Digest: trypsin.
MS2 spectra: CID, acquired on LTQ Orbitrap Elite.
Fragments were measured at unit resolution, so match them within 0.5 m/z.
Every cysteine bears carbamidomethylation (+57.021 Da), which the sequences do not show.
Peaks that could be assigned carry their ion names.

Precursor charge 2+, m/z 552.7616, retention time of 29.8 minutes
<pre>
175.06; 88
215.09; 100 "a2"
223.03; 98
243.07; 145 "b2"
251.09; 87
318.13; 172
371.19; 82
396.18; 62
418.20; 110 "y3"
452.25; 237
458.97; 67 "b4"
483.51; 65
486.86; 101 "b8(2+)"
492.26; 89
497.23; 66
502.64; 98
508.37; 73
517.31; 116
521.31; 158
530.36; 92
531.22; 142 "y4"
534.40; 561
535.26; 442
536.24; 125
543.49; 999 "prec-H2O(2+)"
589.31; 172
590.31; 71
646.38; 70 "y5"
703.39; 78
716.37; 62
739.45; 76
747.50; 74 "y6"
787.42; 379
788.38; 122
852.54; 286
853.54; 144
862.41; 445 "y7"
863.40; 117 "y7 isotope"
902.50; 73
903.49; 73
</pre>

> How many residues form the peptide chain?
Peptide length = 9 residues.

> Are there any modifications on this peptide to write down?
Negative.

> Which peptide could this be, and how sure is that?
{"IEDTDIERN": "99%"}

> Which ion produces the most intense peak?
The ion prec-H2O(2+) gives the peak at m/z 543.49; it corresponds to the whole peptide after loss of water.

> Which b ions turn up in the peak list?
b2, b4 and b8.